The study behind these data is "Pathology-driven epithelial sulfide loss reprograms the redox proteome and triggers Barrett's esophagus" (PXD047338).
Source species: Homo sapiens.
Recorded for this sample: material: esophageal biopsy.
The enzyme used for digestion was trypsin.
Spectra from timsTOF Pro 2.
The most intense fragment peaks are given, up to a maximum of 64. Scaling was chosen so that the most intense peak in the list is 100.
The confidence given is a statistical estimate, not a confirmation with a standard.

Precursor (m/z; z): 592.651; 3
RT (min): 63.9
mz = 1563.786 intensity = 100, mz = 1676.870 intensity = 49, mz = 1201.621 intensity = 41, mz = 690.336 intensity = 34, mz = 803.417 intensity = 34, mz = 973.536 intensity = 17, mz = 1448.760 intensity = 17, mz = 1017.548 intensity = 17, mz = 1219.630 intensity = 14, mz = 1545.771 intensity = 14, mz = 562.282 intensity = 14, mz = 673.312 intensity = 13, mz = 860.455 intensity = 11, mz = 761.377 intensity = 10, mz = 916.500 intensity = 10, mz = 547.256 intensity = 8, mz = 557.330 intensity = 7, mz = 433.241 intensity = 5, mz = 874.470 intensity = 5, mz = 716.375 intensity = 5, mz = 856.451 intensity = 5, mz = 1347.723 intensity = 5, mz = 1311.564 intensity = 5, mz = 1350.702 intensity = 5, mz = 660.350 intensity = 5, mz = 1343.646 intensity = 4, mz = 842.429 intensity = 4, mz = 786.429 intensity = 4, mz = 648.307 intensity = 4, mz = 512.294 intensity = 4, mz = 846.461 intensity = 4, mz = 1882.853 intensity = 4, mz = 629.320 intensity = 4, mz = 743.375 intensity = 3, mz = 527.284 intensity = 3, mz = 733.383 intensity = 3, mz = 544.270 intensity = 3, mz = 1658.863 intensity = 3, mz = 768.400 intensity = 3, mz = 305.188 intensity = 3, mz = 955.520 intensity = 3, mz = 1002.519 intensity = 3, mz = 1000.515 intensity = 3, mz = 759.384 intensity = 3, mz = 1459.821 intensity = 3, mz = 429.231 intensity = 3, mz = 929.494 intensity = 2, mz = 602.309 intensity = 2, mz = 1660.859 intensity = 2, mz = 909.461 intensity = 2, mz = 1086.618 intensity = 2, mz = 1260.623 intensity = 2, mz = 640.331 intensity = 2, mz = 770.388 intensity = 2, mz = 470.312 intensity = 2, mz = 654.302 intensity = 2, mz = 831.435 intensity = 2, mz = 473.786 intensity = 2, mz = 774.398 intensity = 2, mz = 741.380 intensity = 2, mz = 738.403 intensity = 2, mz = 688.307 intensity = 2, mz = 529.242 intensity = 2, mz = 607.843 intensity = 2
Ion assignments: y(3) 305.188 | y(4) 433.241 | y(5) 562.282 | y(6) 690.336 | y(7) 803.417 | y(8) 916.500 | y(9) 1017.548 | y(10) 1219.630 | y(11) 1347.723 | y(12) 1448.760 | y(13) 1563.786 | y(14) 1676.870 | b(4) 429.231 | b(5) 557.330 | b(7) 860.455 | b(8) 973.536 | b(9) 1086.618 | b(10)++ 607.843 | y(5)-H2O 544.270 | y(6)-NH3 673.312 | y(9)-NH3 1000.515 | y(10)-H2O 1201.621 | y(12)-NH3++ 716.375 | y(13)-H2O 1545.771 | y(14)-H2O 1658.863 | b(6)-H2O 741.380 | b(7)-H2O 842.429 | b(8)-H2O 955.520
Suggested sequence: VLDTKW[+15.9949]TLLQEQGTK
How sure: strong, 90%
Modified residues: oxidation on W6
Formula: C79H130N20O26
Calculated monoisotopic mass: 1774.9465 Da
Explained intensity: 78%
Bonds covered: 12 of 14
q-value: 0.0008
Measured neutral mass: 1774.931 Da